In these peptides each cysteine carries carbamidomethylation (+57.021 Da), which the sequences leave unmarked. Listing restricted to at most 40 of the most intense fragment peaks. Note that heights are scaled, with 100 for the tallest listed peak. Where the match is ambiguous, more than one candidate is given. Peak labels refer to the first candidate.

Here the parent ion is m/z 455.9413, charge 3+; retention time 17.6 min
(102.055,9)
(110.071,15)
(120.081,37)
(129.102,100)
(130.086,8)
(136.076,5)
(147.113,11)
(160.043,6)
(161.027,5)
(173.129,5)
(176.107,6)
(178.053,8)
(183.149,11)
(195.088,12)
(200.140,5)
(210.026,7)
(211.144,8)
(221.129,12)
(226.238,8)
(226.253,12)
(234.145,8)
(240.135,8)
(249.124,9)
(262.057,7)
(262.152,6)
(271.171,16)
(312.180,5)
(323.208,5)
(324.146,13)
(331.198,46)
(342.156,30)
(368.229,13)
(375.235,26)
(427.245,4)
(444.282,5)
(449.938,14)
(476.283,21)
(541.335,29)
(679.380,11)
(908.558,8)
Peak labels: 147.113 [y1 +K], 234.145 [y2 +S], 331.198 [y3 +P], 444.282 [y4 +L], 541.335 [y5 +P], 271.171 [y5(2+)], 908.558 [y9], 129.102 [y1-H2O], 130.086 [y1-NH3], 679.380 [b7-H2O], 102.055 [a1], 449.938 [parent-H2O(3+)], 240.135 [internal PAA], 368.229 [internal KPAA]
Call: ESLKPAAKPLPSK - confident
Bond coverage: 6 of 12
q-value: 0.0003
Protein's organism: Homo sapiens
Precursor neutral mass: 1364.802 Da

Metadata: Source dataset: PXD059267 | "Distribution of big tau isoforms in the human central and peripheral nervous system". Source organism: Homo sapiens. The sample: material: spinal cord. Proteins were proteolysed with trypsin. Mass spectrometer Orbitrap Exploris 480, fragmentation HCD.